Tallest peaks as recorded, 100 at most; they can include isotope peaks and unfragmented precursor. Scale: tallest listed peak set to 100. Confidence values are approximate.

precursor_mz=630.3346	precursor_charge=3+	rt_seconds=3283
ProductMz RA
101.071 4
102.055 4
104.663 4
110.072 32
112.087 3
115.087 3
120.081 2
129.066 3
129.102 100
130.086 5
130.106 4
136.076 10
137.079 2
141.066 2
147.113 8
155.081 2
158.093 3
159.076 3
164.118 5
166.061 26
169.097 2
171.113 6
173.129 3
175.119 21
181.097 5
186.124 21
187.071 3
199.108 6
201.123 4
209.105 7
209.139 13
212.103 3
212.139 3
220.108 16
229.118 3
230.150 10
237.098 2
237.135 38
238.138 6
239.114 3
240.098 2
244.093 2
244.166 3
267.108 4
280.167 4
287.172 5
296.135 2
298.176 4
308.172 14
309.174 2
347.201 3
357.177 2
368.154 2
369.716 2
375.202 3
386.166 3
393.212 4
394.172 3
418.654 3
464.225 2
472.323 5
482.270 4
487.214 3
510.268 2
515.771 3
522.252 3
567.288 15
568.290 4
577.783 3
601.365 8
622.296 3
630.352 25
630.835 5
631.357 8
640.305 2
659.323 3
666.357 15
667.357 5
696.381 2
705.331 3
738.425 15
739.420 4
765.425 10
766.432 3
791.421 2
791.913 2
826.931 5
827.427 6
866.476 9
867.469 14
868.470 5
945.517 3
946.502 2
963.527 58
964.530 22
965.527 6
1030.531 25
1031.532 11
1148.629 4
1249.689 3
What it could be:
* VHASSGTTGKPTVVGYTAR [firm]
Mods: none; Calculated mass: 1887.9803 Da; Explained intensity: 43%; Bond coverage: 11 of 18; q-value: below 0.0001; Order taken from the database: V1-H2, S4-T7, T8-K10, T17-A18
Identified fragments: 175.119 -> y1, 347.201 -> y3, 510.268 -> y4, 567.288 -> y5, 666.357 -> y6, 765.425 -> y7, 866.476 -> y8, 963.527 -> y9, 482.270 -> y9(2+), 1249.689 -> y12, 791.421 -> y16(2+), 826.931 -> y17(2+), 237.135 -> b2, 308.172 -> b3, 640.305 -> b7, 158.093 -> y1-NH3, 945.517 -> y9-H2O, 946.502 -> y9-NH3, 464.225 -> b5-H2O, 622.296 -> b7-H2O, 209.139 -> a2, 280.167 -> int. PTV-H2O, 287.172 -> int. TGK, 296.135 -> int. HAS, 298.176 -> int. PTV, 110.072 -> immonium H, 112.087 -> immonium R-NH3, 136.076 -> immonium Y, 137.079 -> immonium Y M+1, 238.138 -> b2 M+1, 309.174 -> b3 M+1, 568.290 -> y5 M+1, 667.357 -> y6 M+1, 766.432 -> y7 M+1, 827.427 -> y17(2+) M+1, 964.530 -> y9 M+1, 965.527 -> y9 M+2

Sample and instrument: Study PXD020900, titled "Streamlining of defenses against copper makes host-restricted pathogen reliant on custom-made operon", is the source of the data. The sample is from Bordetella bronchiseptica. Sample conditions: material: cells; medium: Stainer-Scholte medium. The proteins underwent trypsin digestion. Run on Q Exactive.